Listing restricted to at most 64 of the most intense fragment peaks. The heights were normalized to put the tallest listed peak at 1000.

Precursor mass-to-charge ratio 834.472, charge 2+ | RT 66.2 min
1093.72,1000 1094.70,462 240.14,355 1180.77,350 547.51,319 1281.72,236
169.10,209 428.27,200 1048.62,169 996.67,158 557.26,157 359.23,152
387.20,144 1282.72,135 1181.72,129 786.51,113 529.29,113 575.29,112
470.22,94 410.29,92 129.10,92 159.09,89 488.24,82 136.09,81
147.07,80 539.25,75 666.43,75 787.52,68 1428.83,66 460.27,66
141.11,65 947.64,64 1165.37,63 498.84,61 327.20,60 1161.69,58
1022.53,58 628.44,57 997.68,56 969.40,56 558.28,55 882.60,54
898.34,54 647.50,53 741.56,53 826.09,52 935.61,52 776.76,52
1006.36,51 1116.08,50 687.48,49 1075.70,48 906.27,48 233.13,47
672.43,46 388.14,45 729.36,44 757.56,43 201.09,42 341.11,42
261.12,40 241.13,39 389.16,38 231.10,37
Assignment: PAAFTSPPIGTVTPALK [almost certain]
Elemental formula: C78H126N18O22 | Monoisotopic mass: 1666.9294 Da | Matched intensity: 76% | Bond coverage: 12 of 16 | Protein match: Polymerase delta-interacting protein 3 (Poldip3, Q8BG81) | Position in protein: 128-144 | Species: Mus musculus | Measured neutral mass: 1666.929 Da | Specificity: one end was not made by the enzyme | Order taken from the database: P1-A2, P8-I9, P14-L16
Peak identities:
1093.72,1000(y11) 1094.70,462(y11 M+1) 240.14,355(b3) 1180.77,350(y12) 547.51,319(y11^2+) 1281.72,236(y13)
169.10,209(b2) 428.27,200(y4) 1048.62,169(unknown) 996.67,158(y10) 557.26,157(b6-18) 359.23,152(a4)
387.20,144(b4) 1282.72,135(y13 M+1) 1181.72,129(y12 M+1) 786.51,113(y8) 529.29,113(y5) 575.29,112(b6)
470.22,94(b5-18) 410.29,92(y4-18) 129.10,92(y1-18) 159.09,89(unknown) 488.24,82(b5) 136.09,81(unknown)
147.07,80(y1) 539.25,75(unknown) 666.43,75(unknown) 787.52,68(y8 M+1) 1428.83,66(y14) 460.27,66(a5)
141.11,65(a2) 947.64,64(unknown) 1165.37,63(unknown) 498.84,61(y10^2+) 327.20,60(unknown) 1161.69,58(unknown)
1022.53,58(b11-18) 628.44,57(y6) 997.68,56(y10 M+1) 969.40,56(unknown) 558.28,55(unknown) 882.60,54(unknown)
898.34,54(unknown) 647.50,53(unknown) 741.56,53(unknown) 826.09,52(unknown) 935.61,52(unknown) 776.76,52(unknown)
1006.36,51(unknown) 1116.08,50(unknown) 687.48,49(unknown) 1075.70,48(y11-18) 906.27,48(unknown) 233.13,47(unknown)
672.43,46(b7) 388.14,45(b4 M+1) 729.36,44(y7) 757.56,43(unknown) 201.09,42(unknown) 341.11,42(unknown)
261.12,40(unknown) 241.13,39(unknown) 389.16,38(unknown) 231.10,37(unknown)

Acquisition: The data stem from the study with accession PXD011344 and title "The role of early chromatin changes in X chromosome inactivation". The material is from Mus musculus. Sample details: strain: TX1072 female embryonic stem cell line or derived clone; material: embryonic stem cell nuclear extract; extract: anti-FLAG immunoprecipitation, on-bead digest. The digest was prepared with trypsin. Note that the data were acquired on Orbitrap Fusion with HCD fragmentation. Fragment m/z values are accurate only to about 0.5.